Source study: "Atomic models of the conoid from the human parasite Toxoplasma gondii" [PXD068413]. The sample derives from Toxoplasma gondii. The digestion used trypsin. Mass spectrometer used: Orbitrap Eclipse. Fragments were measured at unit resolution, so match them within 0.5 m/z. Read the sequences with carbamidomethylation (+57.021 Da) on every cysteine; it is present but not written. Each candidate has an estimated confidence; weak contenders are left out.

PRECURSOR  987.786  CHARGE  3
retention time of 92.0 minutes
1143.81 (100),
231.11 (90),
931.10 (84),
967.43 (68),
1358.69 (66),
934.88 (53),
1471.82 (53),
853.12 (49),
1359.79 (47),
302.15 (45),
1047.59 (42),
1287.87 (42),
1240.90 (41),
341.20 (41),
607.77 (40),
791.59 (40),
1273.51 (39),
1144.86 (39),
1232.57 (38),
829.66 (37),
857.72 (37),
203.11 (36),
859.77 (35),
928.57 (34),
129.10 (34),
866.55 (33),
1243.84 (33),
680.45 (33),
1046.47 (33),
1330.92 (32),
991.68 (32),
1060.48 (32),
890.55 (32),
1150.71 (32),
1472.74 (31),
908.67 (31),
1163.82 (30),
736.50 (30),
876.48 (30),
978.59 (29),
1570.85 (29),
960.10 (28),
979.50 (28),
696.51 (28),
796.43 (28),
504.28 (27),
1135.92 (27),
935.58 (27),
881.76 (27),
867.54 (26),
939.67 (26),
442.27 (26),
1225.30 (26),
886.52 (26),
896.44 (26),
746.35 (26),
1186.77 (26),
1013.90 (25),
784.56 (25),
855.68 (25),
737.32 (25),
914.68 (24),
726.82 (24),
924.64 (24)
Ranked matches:
  TEASSCGCQLAILVLGDEEHDIEEASK (0.99)
PTMs: only the fixed ones; Intensity explained: 37%; Cleavages seen: 12 of 26; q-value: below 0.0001; Taxon: Toxoplasma gondii; Precursor neutral mass: 2960.336 Da; Order not fixed by the main ion series: T1-E2, G7-L10, A11-L13, G16-D17, I22-K27
Identified fragments: 203.11 [a2]; 231.11 [b2]; 302.15 [b3]; 696.51 [b13²⁺]; 736.50 [y13²⁺]; 746.35 [b14²⁺]; 791.59 [y7]; 829.66 [y22³⁺]; 928.57 [y8]; 934.88 [y17²⁺]; 1143.81 [b21²⁺]; 1163.82 [y21²⁺]; 1186.77 [y10]; 1243.84 [y22²⁺]; 1330.92 [y24²⁺]; 1358.69 [y12]; 1359.79 [y12+i]; 1471.82 [y13]; 1472.74 [y13+i]; 1570.85 [y14]